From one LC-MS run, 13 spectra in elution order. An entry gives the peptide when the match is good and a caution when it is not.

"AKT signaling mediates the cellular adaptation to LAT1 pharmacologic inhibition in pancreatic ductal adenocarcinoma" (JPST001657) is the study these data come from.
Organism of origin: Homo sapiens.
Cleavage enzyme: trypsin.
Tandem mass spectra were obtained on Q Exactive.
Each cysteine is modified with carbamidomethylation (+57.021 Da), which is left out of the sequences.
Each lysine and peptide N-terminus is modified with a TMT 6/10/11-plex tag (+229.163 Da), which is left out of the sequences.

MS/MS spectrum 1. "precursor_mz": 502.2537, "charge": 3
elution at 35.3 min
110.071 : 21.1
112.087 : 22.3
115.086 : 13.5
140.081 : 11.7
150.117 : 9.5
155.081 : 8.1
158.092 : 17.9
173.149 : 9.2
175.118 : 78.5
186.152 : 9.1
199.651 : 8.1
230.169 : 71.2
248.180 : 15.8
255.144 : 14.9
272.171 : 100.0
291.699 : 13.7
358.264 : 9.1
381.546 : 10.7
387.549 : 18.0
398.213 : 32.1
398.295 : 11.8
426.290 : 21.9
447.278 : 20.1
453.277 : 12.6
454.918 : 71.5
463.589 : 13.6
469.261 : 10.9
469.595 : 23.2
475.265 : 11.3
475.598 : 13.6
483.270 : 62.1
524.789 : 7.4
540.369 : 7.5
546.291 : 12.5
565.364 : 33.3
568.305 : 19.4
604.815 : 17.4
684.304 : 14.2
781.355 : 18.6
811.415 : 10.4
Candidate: PVRPGGGDTS(+79.97)PR
Est. probability: 0.60
Runners-up: PVRPGGGDT(+79.97)SPR [0.15]
Localization is not certain.
Fragment annotation (first sequence):
| m/z | ion |
|---|---|
| 112.087 | imm R-NH3 |
| 155.081 | internal PG |
| 158.092 | y1-NH3 |
| 175.118 | y1 |
| 230.169 | tag ion |
| 255.144 | y2-NH3 |
| 272.171 | y2 |
| 291.699 | b3^2 |
| 398.295 | a2 |
| 426.290 | b2 |
| 469.595 | prec-H3PO4^3 |
| 483.270 | b8^2 |
| 524.789 | b9-H2O^2 |
| 565.364 | b3-NH3 |
| 568.305 | b10-H3PO4^2 |

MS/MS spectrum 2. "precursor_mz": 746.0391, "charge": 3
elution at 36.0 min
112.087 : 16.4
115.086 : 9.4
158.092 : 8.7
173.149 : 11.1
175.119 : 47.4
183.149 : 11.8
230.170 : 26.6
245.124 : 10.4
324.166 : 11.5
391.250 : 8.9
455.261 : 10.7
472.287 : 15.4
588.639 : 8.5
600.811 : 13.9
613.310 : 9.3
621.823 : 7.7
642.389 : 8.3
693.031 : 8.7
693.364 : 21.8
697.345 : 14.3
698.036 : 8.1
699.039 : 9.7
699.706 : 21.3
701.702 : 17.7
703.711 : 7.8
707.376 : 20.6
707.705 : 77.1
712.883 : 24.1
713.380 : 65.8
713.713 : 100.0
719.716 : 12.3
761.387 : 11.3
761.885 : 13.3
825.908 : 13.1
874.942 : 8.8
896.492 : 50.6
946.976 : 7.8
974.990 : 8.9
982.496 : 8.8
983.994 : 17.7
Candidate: S(+79.97)GSRDSTPSRPAQQPLSR
Est. probability: 0.35
Runners-up: SGS(+79.97)RDSTPSRPAQQPLSR [0.20]
Localization is not certain.
Fragment annotation (first sequence):
| m/z | ion |
|---|---|
| 112.087 | imm R-NH3 |
| 158.092 | y1-NH3 |
| 175.119 | y1 |
| 230.170 | tag ion |
| 245.124 | y2-NH3 |
| 455.261 | y4-NH3 |
| 472.287 | y4 |
| 621.823 | b10-H3PO4^2 |
| 712.883 | y13^2 |
| 713.380 | prec-H3PO4^3 |
| 713.713 | prec-H3PO4^3 iso1 |
| 761.387 | y14-H2O^2 |
| 761.885 | y14-NH3^2 |
| 896.492 | y8 |
| 982.496 | b17-H3PO4^2 |

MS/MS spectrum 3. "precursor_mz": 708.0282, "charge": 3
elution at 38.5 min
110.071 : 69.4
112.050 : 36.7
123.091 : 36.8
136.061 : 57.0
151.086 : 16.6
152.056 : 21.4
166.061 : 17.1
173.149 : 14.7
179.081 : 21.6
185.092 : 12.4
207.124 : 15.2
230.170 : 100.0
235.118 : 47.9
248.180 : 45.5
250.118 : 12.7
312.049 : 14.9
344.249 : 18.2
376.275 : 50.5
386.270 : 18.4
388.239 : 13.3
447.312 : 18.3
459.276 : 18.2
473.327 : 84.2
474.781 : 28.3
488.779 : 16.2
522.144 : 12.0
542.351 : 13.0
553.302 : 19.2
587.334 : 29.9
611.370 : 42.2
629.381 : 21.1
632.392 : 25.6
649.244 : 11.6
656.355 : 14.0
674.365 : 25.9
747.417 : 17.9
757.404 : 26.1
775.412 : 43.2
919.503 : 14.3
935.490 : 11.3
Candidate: ASAQSTPSTTPHSS(+79.97)PK
Est. probability: 0.90
Runners-up: none in contention
Mods: phosphorylation on S14; Monoisotopic mass: 2121.0509 Da; Error: +5.6 ppm; Protein's organism: Homo sapiens
Fragment annotation:
| m/z | ion |
|---|---|
| 110.071 | imm H |
| 230.170 | tag ion |
| 376.275 | y1 |
| 388.239 | b2 |
| 459.276 | b3 |
| 473.327 | y2 |
| 542.351 | y3-H3PO4 |
| 587.334 | b4 |
| 629.381 | y4-H3PO4 |
| 656.355 | b5-H2O |
| 674.365 | b5 |
| 747.417 | a6 |
| 757.404 | b6-H2O |
| 775.412 | b6 |

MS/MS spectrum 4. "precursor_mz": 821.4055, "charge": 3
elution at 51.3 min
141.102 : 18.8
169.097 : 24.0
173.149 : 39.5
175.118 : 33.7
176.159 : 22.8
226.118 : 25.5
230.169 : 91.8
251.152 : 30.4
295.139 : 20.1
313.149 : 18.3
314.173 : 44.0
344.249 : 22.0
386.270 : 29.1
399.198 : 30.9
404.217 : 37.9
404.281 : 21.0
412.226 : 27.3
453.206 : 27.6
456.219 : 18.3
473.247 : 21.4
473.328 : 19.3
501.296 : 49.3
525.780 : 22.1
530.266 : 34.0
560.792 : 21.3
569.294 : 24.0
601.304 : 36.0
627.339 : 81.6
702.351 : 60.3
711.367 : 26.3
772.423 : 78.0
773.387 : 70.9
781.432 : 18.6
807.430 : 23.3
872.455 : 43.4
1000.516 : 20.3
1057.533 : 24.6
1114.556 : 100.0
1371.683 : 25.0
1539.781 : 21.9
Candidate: RN(+0.98)GS(+79.97)PTPAGSLGGGAVATAGGPGSR
Est. probability: 0.90
Runners-up: none in contention
Mods: deamidation on N2 and phosphorylation on S4; Monoisotopic mass: 2461.1914 Da; Error: +1.3 ppm; Protein's organism: Homo sapiens
Fragment annotation:
| m/z | ion |
|---|---|
| 141.102 | internal PA-CO |
| 169.097 | internal PA |
| 175.118 | y1 |
| 226.118 | internal PAG |
| 230.169 | tag ion |
| 251.152 | b2^2 |
| 313.149 | internal PAGS |
| 314.173 | b4-H3PO4^2 |
| 386.270 | b1 |
| 399.198 | y4-NH3 |
| 453.206 | b6-H2O^2 |
| 456.219 | y5-NH3 |
| 473.247 | y5 |
| 501.296 | b2 |
| 525.780 | b9-H3PO4^2 |
| 530.266 | y6 |
| 569.294 | b10-H3PO4^2 |
| 601.304 | y7 |
| 627.339 | b4-H3PO4 |
| 702.351 | y8 |
| 711.367 | b14-H3PO4^2 |
| 773.387 | y9 |
| 872.455 | y10 |
| 1000.516 | y12 |
| 1057.533 | y13 |
| 1114.556 | y14 |
| 1371.683 | y17 |
| 1539.781 | y19 |

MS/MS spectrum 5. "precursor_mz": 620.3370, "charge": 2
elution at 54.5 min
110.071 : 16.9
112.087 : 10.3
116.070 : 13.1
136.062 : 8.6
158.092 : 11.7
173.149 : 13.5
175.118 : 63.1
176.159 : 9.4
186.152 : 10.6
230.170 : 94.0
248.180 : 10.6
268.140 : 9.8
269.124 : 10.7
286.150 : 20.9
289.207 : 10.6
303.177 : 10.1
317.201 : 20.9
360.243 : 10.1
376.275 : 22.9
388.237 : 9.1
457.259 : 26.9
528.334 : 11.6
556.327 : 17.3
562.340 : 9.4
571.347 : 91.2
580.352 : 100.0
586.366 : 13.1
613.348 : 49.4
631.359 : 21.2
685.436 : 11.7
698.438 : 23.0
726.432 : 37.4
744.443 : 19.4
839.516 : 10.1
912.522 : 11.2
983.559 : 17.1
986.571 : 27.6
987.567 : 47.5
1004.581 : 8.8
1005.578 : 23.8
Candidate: SAS(+79.97)VGIIQR
Est. probability: 0.99
Runners-up: none in contention
Mods: phosphorylation on S3; Monoisotopic mass: 1238.6587 Da; Error: +0.6 ppm; Protein's organism: Homo sapiens
Fragment annotation:
| m/z | ion |
|---|---|
| 112.087 | imm R-NH3 |
| 158.092 | y1-NH3 |
| 175.118 | y1 |
| 230.170 | tag ion |
| 286.150 | y2-NH3 |
| 289.207 | a1 |
| 303.177 | y2 |
| 317.201 | b1 |
| 360.243 | a2 |
| 388.237 | b2 |
| 457.259 | b3-H3PO4 |
| 556.327 | b4-H3PO4 |
| 571.347 | prec-H3PO4^2 |
| 586.366 | y5 |
| 613.348 | b5-H3PO4 |
| 685.436 | y6 |
| 726.432 | b6-H3PO4 |
| 839.516 | b7-H3PO4 |

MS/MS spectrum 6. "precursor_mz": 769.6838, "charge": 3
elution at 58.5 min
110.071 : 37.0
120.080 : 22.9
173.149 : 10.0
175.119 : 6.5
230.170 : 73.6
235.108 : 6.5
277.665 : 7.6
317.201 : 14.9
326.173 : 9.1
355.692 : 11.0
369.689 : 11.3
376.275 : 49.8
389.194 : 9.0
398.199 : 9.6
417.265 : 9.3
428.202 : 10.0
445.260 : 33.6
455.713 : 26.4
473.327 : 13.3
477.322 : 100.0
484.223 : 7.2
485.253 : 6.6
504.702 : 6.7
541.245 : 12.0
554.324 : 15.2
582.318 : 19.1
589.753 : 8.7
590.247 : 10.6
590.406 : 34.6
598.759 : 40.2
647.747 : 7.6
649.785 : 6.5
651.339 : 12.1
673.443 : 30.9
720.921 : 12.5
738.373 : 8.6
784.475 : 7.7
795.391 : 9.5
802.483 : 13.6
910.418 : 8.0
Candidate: SQHSS(+79.97)GN(+0.98)GNDFEM(+15.99)ITK
Est. probability: 0.90
Runners-up: none in contention
Mods: phosphorylation on S5, deamidation on N7 and oxidation on M13; Monoisotopic mass: 2306.0292 Da; Error: +0.2 ppm; Protein's organism: Homo sapiens
Fragment annotation:
| m/z | ion |
|---|---|
| 110.071 | imm H |
| 120.080 | imm F |
| 230.170 | tag ion |
| 317.201 | b1 |
| 326.173 | b4-H2O^2 |
| 369.689 | b5-H3PO4^2 |
| 376.275 | y1 |
| 398.199 | b6-H3PO4^2 |
| 417.265 | a2 |
| 445.260 | b2 |
| 455.713 | b7-H3PO4^2 |
| 477.322 | y2 |
| 484.223 | b8-H3PO4^2 |
| 504.702 | b7^2 |
| 541.245 | b9-H3PO4^2 |
| 554.324 | a3 |
| 582.318 | b3 |
| 590.406 | y3 |
| 598.759 | b10-H3PO4^2 |
| 647.747 | b10^2 |
| 651.339 | b4-H2O |
| 673.443 | y4-CH4SO |
| 738.373 | b5-H3PO4 |
| 795.391 | b6-H3PO4 |
| 802.483 | y5-CH4SO |
| 910.418 | b7-H3PO4 |

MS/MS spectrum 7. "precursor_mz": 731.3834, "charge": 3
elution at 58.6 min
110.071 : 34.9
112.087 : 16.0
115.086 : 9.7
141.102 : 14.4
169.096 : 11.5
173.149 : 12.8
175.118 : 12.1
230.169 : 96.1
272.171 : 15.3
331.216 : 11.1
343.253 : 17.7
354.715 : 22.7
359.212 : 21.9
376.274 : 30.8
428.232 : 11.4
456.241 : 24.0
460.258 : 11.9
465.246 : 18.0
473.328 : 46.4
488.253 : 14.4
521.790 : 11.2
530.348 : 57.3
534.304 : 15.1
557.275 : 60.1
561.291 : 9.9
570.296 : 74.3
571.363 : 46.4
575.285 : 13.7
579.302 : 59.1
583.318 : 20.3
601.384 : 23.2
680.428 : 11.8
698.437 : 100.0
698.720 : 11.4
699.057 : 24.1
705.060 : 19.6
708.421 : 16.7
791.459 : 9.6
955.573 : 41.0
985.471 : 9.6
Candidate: EESPT(+79.97)RIN(+0.98)GSIPAGPK
Est. probability: 0.85
Runners-up: none in contention
Mods: phosphorylation on T5 and deamidation on N8; Monoisotopic mass: 2191.1292 Da; Error: -0.4 ppm; Protein's organism: Homo sapiens
Fragment annotation:
| m/z | ion |
|---|---|
| 112.087 | imm R-NH3 |
| 141.102 | internal PA-CO |
| 169.096 | internal PA |
| 230.169 | tag ion |
| 331.216 | a1 |
| 359.212 | b1 |
| 376.274 | y1 |
| 456.241 | b6-H3PO4^2 |
| 460.258 | a2 |
| 473.328 | y2 |
| 488.253 | b2 |
| 530.348 | y3 |
| 557.275 | b3-H2O |
| 570.296 | b8-H3PO4^2 |
| 575.285 | b3 |
| 601.384 | y4 |
| 698.437 | y5 |
| 698.720 | prec-H3PO4^3 |
| 699.057 | prec-H3PO4^3 iso1 |
| 955.573 | y8 |

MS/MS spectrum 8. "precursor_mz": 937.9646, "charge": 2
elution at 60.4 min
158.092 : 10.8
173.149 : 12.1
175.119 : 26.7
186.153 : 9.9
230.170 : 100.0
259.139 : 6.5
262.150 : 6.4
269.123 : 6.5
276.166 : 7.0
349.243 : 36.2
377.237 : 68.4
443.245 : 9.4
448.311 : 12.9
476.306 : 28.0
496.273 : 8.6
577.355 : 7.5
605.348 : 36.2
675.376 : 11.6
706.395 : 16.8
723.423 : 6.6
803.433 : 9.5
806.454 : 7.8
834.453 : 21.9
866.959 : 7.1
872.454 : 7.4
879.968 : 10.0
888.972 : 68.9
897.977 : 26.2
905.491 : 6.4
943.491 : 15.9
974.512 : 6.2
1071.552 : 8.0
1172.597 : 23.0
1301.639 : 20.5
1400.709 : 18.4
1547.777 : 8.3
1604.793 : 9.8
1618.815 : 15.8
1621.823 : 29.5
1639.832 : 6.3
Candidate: FVETQAS(+79.97)QGTLQTR
Est. probability: 0.99
Runners-up: none in contention
Mods: phosphorylation on S7; Monoisotopic mass: 1873.9138 Da; Error: +0.5 ppm; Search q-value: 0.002; Protein's organism: Homo sapiens
Fragment annotation:
| m/z | ion |
|---|---|
| 158.092 | y1-NH3 |
| 175.119 | y1 |
| 230.170 | tag ion |
| 259.139 | y2-NH3 |
| 276.166 | y2 |
| 349.243 | a1 |
| 377.237 | b1 |
| 448.311 | a2 |
| 476.306 | b2 |
| 577.355 | a3 |
| 605.348 | b3 |
| 675.376 | y6 |
| 706.395 | b4 |
| 803.433 | y7 |
| 806.454 | a5 |
| 834.453 | b5 |
| 872.454 | y8-H3PO4 |
| 888.972 | prec-H3PO4^2 |
| 905.491 | b6 |
| 943.491 | y9-H3PO4 |
| 974.512 | b7-H3PO4 |
| 1071.552 | y10-H3PO4 |
| 1172.597 | y11-H3PO4 |
| 1301.639 | y12-H3PO4 |
| 1400.709 | y13-H3PO4 |

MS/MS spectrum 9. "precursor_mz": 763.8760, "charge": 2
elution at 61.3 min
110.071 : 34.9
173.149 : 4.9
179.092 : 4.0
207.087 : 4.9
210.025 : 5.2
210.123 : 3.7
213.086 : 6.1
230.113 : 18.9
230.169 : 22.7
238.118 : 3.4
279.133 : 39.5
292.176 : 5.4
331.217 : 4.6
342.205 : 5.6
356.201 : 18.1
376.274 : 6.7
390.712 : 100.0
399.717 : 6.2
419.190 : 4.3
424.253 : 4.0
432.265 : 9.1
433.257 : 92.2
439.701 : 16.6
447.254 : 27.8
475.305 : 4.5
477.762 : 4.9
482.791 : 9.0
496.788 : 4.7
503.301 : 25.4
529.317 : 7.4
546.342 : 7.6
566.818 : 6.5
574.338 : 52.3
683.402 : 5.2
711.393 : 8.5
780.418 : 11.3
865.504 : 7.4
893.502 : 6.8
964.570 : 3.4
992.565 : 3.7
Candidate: TTAAHS(+79.97)LVGTPY
Est. probability: 0.99
Runners-up: none in contention
Mods: phosphorylation on S6; Monoisotopic mass: 1525.7381 Da; Error: -0.4 ppm
Fragment annotation:
| m/z | ion |
|---|---|
| 110.071 | imm H |
| 230.169 | tag ion |
| 279.133 | y2 |
| 331.217 | b1 |
| 390.712 | b6-H3PO4^2 |
| 419.190 | y4-H2O |
| 432.265 | b2 |
| 439.701 | b6^2 |
| 447.254 | b7-H3PO4^2 |
| 475.305 | a3 |
| 496.788 | b8-H3PO4^2 |
| 503.301 | b3 |
| 546.342 | a4 |
| 574.338 | b4 |
| 683.402 | a5 |
| 711.393 | b5 |
| 780.418 | b6-H3PO4 |
| 893.502 | b7-H3PO4 |
| 992.565 | b8-H3PO4 |

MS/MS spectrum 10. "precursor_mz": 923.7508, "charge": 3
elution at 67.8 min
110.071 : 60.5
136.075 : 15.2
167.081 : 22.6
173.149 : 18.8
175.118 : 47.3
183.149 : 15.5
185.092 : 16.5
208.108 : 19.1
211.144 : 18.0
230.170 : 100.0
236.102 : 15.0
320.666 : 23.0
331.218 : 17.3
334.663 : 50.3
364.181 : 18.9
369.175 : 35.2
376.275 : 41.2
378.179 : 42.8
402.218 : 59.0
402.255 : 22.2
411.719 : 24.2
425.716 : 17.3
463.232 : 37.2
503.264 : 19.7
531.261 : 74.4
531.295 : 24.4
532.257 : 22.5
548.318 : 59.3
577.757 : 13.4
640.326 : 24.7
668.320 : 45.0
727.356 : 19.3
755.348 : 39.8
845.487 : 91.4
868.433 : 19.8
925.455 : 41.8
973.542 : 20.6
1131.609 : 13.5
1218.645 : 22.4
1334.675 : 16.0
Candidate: GDEHSLGCS(+79.97)PSNSSAQPSLPLYR via the M+1 peak
Est. probability: 0.65
Runners-up: GDEHSLGCS(+79.97)PSN(+0.98)SSAQPSLPLYR [0.30]
Deamidation and a 13C precursor both add about 1 Da.
Protein's organism: Homo sapiens
Fragment annotation (first sequence):
| m/z | ion |
|---|---|
| 110.071 | imm H |
| 136.075 | imm Y |
| 167.081 | internal PS-H2O |
| 175.118 | y1 |
| 183.149 | internal LP-CO |
| 185.092 | internal PS |
| 211.144 | internal LP |
| 230.170 | tag ion |
| 334.663 | b4^2 |
| 369.175 | b5-H2O^2 |
| 378.179 | b5^2 |
| 402.218 | b2 |
| 425.716 | b6-H2O^2 |
| 463.232 | b7^2 |
| 503.264 | a3 |
| 531.261 | b3 |
| 531.295 | y4-NH3 |
| 548.318 | y4 |
| 577.757 | b9-H3PO4^2 |
| 640.326 | a4 |
| 668.320 | b4 |
| 727.356 | a5 |
| 755.348 | b5 |
| 845.487 | y7 |
| 868.433 | b6 |
| 925.455 | b7 |
| 973.542 | y8 |
| 1131.609 | y10 |
| 1218.645 | y11 |

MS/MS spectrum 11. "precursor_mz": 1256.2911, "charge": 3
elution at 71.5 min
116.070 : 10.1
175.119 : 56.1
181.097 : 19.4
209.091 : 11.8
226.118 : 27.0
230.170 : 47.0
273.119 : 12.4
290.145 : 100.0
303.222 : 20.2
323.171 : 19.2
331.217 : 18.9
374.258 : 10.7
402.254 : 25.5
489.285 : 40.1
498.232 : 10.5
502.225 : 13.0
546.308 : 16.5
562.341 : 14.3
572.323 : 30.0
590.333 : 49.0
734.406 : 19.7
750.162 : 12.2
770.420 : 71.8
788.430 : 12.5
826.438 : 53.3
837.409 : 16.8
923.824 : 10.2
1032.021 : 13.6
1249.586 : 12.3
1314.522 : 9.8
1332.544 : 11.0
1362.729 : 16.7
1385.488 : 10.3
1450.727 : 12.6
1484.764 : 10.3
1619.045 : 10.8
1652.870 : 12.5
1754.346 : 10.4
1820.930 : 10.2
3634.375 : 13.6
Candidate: TASTPTPPQT(+79.97)GGGLEPQAN(+0.98)GETPQVAVIVRPDDR
Est. probability: 0.90
Runners-up: none in contention
Mods: phosphorylation on T10 and deamidation on N19; Monoisotopic mass: 3765.8414 Da; Error: +2.7 ppm; Protein's organism: Homo sapiens
Fragment annotation:
| m/z | ion |
|---|---|
| 175.119 | y1 |
| 226.118 | internal PQ |
| 230.170 | tag ion |
| 273.119 | y2-NH3 |
| 290.145 | y2 |
| 303.222 | a1 |
| 323.171 | internal PPQ |
| 331.217 | b1 |
| 374.258 | a2 |
| 402.254 | b2 |
| 489.285 | b3 |
| 502.225 | y4 |
| 562.341 | a4 |
| 572.323 | b4-H2O |
| 590.333 | b4 |
| 770.420 | b6-H2O |
| 788.430 | b6 |
| 826.438 | y15^2 |
| 1032.021 | y19^2 |

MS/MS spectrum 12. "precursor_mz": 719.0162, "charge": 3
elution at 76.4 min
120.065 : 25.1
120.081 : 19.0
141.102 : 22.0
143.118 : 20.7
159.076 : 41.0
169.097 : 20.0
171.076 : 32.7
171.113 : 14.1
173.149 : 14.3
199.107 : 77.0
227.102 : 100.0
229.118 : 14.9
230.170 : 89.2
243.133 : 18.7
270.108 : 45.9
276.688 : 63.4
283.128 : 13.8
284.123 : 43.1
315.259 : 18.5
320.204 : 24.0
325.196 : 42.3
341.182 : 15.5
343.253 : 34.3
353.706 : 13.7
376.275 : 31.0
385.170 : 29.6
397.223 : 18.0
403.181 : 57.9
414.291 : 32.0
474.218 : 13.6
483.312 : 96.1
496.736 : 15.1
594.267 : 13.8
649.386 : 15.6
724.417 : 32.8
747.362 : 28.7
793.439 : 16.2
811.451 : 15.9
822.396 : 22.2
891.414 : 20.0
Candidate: LAS(+79.97)PSGSTSSGLEVVAPEGT
Est. probability: 0.90
Runners-up: none in contention
Mods: phosphorylation on S3; Monoisotopic mass: 2154.0296 Da; Error: -1.3 ppm; Protein's organism: Homo sapiens
Fragment annotation:
| m/z | ion |
|---|---|
| 120.065 | y1 |
| 159.076 | y2-H2O |
| 230.170 | tag ion |
| 284.123 | internal PEG |
| 315.259 | a1 |
| 343.253 | b1 |
| 385.170 | y4-H2O |
| 403.181 | y4 |
| 414.291 | b2 |
| 474.218 | y5 |
| 483.312 | b3-H3PO4 |
| 724.417 | b6-H3PO4 |
| 747.362 | b5-H2O |
| 811.451 | b7-H3PO4 |
| 822.396 | b6 |
| 891.414 | b7-H2O |

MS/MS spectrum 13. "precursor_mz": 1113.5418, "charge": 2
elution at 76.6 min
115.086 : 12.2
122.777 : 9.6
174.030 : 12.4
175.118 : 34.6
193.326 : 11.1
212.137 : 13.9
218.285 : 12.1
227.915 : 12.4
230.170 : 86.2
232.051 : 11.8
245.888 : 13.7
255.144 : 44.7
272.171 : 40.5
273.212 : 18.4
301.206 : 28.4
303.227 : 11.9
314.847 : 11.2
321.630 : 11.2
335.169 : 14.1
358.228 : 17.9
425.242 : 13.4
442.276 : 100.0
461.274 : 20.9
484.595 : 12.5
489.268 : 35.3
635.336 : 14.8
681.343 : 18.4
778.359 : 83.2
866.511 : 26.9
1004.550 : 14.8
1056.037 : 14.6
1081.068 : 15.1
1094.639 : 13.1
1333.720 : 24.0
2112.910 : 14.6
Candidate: AGMSSNQSISS(+79.97)PVLDAVPR via the M+1 peak
Est. probability: 0.30
Runners-up: AGMSS(+79.97)NQSISSPVLDAVPR via the M+1 peak [0.20]; AGMS(+79.97)SNQSISSPVLDAVPR via the M+1 peak [0.15]; AGMSSNQS(+79.97)ISSPVLDAVPR via the M+1 peak [0.10]
Localization is not certain.
Fragment annotation (first sequence):
| m/z | ion |
|---|---|
| 175.118 | y1 |
| 230.170 | tag ion |
| 255.144 | y2-NH3 |
| 272.171 | y2 |
| 273.212 | a1 |
| 301.206 | b1 |
| 358.228 | b2 |
| 425.242 | internal PVLD |
| 442.276 | y4 |
| 461.274 | a3 |
| 489.268 | b3 |
| 866.511 | y8 |